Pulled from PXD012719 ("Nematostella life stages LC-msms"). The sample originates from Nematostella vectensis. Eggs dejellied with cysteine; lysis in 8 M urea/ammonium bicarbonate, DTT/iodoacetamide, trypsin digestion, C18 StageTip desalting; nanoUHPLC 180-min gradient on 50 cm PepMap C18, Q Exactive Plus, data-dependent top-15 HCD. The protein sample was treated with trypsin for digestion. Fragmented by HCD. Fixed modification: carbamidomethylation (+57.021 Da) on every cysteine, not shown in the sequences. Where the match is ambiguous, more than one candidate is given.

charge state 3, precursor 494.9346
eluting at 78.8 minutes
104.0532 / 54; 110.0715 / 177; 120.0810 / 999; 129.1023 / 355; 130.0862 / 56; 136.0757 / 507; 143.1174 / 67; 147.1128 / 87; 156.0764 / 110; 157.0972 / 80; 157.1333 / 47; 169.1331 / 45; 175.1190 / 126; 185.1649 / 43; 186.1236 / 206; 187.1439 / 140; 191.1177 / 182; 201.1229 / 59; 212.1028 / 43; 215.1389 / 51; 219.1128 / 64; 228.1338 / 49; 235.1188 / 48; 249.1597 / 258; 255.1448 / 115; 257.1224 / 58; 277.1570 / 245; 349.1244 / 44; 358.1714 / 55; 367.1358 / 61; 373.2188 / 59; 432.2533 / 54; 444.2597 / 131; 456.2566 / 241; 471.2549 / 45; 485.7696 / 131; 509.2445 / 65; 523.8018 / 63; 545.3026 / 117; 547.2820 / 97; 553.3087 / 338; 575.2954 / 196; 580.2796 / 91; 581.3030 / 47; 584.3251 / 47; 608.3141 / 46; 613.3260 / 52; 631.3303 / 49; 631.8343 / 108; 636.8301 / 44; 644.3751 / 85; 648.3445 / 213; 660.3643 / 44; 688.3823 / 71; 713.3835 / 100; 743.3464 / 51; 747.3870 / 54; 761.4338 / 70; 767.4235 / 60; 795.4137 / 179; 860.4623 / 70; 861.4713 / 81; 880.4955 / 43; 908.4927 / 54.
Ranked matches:
  RVAYSAFLMATPR [high, 99%]
Molecular formula: C67H107N19O17S; Precursor mass error: +0.4 ppm; Cleavages seen: 6 of 12; From protein: 116 kDa U5 small nuclear ribonucleoprotein component (NEMVEDRAFT_v1g189775, A7SGZ8); Protein positions: 817-829; Species: Nematostella vectensis; Observed mass: 1481.782 Da
Peak annotations:
120.0810 b2-NH3^2+
136.0757 imm. Y
648.3445 b6
575.2954 y5
795.4137 b7
444.2597 y4
175.1190 y1
255.1448 y2-NH3
547.2820 b10-NH3^2+
688.3823 y6
767.4235 a7
373.2188 y3
908.4927 b8
104.0532 imm. M